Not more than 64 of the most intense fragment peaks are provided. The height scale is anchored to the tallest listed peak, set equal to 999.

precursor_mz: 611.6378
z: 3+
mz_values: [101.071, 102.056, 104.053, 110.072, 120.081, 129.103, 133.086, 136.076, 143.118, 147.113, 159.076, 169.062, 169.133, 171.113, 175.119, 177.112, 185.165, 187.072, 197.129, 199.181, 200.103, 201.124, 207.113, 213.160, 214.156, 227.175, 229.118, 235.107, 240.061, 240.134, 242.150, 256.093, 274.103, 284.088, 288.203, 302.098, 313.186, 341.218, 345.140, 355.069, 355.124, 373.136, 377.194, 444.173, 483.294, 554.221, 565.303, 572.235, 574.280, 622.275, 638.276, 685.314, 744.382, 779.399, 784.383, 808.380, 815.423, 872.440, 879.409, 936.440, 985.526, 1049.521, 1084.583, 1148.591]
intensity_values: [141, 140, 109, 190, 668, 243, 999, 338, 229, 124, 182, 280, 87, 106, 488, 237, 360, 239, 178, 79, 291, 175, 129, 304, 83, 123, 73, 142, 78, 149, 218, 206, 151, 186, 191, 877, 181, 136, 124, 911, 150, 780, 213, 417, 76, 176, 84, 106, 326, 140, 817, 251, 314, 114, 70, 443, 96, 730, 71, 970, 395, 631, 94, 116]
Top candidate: (+27.99)-TGDAAQIVIGAGINM(+15.99)AMR (65%); else T(+27.99)GDAAQIVIGAGINM(+15.99)AMR (15%)
Too few site-determining ions to place the modification firmly.
Observed mass: 1831.892 Da
Labelled peaks (first sequence): 101.07 is imm Q | 102.06 is a1 | 104.05 is imm M | 143.12 is internal IG-CO | 159.08 is a2 | 169.06 is b2-H2O | 171.11 is internal IG | 175.12 is y1 | 185.17 is internal IV-CO | 187.07 is b2 | 200.10 is internal AQ | 213.16 is internal IV | 214.16 is internal QI-CO | 242.15 is internal QI | 274.10 is a3 | 284.09 is b3-H2O | 302.10 is b3 | 313.19 is internal AQI | 341.22 is internal QIV | 345.14 is a4 | 355.12 is b4-H2O | 373.14 is b4 | 377.19 is y3 | 444.17 is b5 | 554.22 is b6-H2O | 572.24 is b6 | 574.28 is y5-CH4SO | 638.28 is y5 | 685.31 is b7 | 744.38 is y7-CH4SO | 784.38 is b8 | 808.38 is y7 | 815.42 is y8-CH4SO | 872.44 is y9-CH4SO | 879.41 is y8 | 936.44 is y9 | 985.53 is y10-CH4SO | 1049.52 is y10 | 1148.59 is y11

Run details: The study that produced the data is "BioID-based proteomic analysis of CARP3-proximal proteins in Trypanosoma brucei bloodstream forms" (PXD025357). Derived from Trypanosoma brucei. Sample conditions: material: cells; time: bloodstream form. Enzymatic digestion was performed using trypsin. Acquired on Q Exactive. The software merged each recognised isotope cluster into one peak at charge 1.